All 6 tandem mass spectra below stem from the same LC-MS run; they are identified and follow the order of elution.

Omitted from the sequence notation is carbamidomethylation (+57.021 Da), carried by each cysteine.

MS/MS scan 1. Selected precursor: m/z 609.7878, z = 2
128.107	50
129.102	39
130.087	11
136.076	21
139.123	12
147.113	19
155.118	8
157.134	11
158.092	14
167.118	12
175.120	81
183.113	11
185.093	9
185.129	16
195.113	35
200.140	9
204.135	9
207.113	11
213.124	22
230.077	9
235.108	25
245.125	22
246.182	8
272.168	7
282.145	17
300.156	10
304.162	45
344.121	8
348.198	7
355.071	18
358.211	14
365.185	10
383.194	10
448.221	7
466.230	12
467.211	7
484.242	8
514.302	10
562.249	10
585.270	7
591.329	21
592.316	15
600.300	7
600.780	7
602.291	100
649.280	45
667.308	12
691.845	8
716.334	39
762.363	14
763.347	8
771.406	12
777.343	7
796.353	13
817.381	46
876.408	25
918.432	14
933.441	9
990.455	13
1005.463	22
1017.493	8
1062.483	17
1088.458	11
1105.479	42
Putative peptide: IN[Deamidated]NNLSEEER
Est. probability: 0.98
Peak annotations: 158.092 -> y1-NH3, 175.120 -> y1, 304.162 -> y2, 344.121 -> int(N[Deamidated]NN), 562.249 -> y4, 600.780 -> precursor-H2O 2+, 649.280 -> y5, 762.363 -> y6, 876.408 -> y7, 990.455 -> y8, 1088.458 -> y9-NH3, 1105.479 -> y9

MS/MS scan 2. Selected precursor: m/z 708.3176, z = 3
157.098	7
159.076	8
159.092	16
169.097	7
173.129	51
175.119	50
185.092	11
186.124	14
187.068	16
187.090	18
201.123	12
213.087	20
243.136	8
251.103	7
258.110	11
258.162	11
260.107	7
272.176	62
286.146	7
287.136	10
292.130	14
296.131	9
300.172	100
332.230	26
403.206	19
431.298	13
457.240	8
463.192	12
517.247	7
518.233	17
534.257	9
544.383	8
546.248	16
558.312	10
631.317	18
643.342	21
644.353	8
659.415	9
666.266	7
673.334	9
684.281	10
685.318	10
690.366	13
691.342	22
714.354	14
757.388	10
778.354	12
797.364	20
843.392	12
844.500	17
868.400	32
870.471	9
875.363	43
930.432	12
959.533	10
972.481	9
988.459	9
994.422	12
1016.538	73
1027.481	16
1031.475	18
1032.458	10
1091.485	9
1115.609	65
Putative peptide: ADAMASHIAYPSEM[Oxidation]LDNNR picked at isotope +1
Est. probability: 0.99
Peak annotations: 159.076 -> a2, 175.119 -> y1, 251.103 -> y4-NH3 2+, 258.110 -> b3, 403.206 -> y3, 518.233 -> y4, 546.248 -> y9 2+, 631.317 -> y5, 666.266 -> b7-H2O, 684.281 -> b7, 714.354 -> y6-CH4SO, 778.354 -> y6, 797.364 -> b8, 868.400 -> b9, 930.432 -> y8-CH4SO, 994.422 -> y8, 1027.481 -> y9-CH4SO, 1031.475 -> b10, 1091.485 -> y9

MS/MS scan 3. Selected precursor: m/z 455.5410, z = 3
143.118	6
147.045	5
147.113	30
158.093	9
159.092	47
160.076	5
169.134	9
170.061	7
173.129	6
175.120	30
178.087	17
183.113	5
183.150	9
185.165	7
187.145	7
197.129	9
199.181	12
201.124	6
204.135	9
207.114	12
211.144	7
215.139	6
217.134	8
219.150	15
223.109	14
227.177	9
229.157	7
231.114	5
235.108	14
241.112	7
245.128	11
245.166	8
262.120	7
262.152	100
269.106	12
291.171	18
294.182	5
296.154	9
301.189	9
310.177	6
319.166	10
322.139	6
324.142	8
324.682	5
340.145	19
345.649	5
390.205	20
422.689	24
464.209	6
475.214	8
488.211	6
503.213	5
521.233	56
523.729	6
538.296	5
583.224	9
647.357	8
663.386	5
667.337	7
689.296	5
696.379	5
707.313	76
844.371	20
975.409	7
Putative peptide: [Acetyl]-IYAMHWGSDSR
Est. probability: 0.85
Runners-up: anything else, 0.15
Peak annotations: 158.093 -> y1-NH3, 159.092 -> imm. W, 175.120 -> y1, 207.114 -> int(YA-CO), 235.108 -> int(YA), 241.112 -> int(MH-CO), 245.128 -> y2-NH3, 262.152 -> y2, 269.106 -> int(MH), 291.171 -> a2, 319.166 -> b2, 340.145 -> int(AMH), 345.649 -> y6-NH3 2+, 390.205 -> b3, 422.689 -> b6 2+, 464.209 -> y4, 488.211 -> y8 2+, 503.213 -> y5-H2O, 523.729 -> y9 2+, 689.296 -> y6-H2O, 707.313 -> y6, 844.371 -> b6, 975.409 -> y8

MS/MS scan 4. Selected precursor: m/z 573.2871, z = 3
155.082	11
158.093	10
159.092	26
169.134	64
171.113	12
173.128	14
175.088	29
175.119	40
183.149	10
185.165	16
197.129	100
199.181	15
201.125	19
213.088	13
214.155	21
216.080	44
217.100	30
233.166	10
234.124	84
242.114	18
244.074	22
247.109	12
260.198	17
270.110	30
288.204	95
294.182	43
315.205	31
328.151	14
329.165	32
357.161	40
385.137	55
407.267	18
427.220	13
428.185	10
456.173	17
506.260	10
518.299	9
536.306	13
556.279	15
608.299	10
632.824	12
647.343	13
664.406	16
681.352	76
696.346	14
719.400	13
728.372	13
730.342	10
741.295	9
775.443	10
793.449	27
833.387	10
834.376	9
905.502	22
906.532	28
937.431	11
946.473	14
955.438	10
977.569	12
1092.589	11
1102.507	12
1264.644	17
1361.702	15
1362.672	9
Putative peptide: [Delta:H(2)C(2)]-IGCPGDDALEKEFLK
Est. probability: 0.90
Peak annotations: 169.134 -> a2, 197.129 -> b2, 260.198 -> y2, 270.110 -> int(PGD), 329.165 -> a3, 357.161 -> b3, 385.137 -> int(PGDD), 407.267 -> y3, 456.173 -> int(PGDDA), 518.299 -> y4-H2O, 536.306 -> y4, 632.824 -> y11 2+, 664.406 -> y5, 681.352 -> y12 2+, 741.295 -> b7, 775.443 -> y6-H2O, 793.449 -> y6, 906.532 -> y7, 977.569 -> y8, 1092.589 -> y9, 1264.644 -> y11, 1361.702 -> y12

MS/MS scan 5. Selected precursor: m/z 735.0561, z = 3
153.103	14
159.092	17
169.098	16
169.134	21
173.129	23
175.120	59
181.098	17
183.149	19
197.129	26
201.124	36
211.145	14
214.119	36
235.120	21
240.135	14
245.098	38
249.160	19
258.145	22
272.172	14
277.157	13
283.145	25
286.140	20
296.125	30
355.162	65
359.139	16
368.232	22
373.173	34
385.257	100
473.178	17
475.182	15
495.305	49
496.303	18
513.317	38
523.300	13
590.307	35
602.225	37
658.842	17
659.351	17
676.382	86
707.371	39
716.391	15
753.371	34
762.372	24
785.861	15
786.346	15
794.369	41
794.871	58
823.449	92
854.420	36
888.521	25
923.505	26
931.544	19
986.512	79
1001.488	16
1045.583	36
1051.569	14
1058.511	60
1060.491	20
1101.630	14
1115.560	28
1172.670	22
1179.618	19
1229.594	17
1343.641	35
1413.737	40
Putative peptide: RPLQPPLENVGFTYGFNPR picked at isotope +1
Est. probability: 0.99
Peak annotations: 175.120 -> y1, 272.172 -> y2, 495.305 -> b4, 523.300 -> b9 2+, 590.307 -> y5, 716.391 -> b13-H2O 2+, 753.371 -> y6, 854.420 -> y7, 931.544 -> b8, 1001.488 -> y8, 1045.583 -> b9, 1058.511 -> y9

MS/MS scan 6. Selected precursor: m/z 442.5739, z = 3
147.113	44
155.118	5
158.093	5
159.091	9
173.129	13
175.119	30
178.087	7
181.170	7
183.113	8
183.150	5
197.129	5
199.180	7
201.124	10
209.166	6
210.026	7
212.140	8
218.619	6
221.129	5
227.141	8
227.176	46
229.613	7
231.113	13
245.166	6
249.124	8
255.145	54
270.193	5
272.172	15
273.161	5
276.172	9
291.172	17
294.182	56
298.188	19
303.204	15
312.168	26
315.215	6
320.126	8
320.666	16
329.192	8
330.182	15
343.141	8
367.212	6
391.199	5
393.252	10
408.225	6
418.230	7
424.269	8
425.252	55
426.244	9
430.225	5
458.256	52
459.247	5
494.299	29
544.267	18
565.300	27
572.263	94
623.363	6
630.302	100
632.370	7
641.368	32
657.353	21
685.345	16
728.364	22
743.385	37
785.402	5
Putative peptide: [Acetyl]-RVCNIFTVFK
Est. probability: 0.85
Runners-up: anything else, 0.15
Peak annotations: 147.113 -> y1, 197.129 -> y3 2+, 229.613 -> b3 2+, 270.193 -> a2, 276.172 -> y2-H2O, 294.182 -> y2, 298.188 -> b2, 393.252 -> y3, 430.225 -> a3, 494.299 -> y4, 544.267 -> a4, 572.263 -> b4, 623.363 -> y5-H2O, 641.368 -> y5, 657.353 -> a5, 685.345 -> b5

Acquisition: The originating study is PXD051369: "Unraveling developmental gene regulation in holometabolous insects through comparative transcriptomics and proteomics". organism=Bombyx mori. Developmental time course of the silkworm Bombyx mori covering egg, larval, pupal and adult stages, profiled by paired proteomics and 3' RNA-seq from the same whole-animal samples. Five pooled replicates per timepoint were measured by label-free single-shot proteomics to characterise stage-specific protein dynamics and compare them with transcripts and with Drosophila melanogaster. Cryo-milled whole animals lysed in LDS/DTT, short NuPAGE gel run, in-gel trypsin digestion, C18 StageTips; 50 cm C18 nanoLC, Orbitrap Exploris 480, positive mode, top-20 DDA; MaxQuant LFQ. Sample conditions: material: whole animal; time: pupa, day 3 post-pupation; stage: pupa. Peptides were produced with trypsin as the protease. Instrument and fragmentation method: Orbitrap Exploris 480, HCD.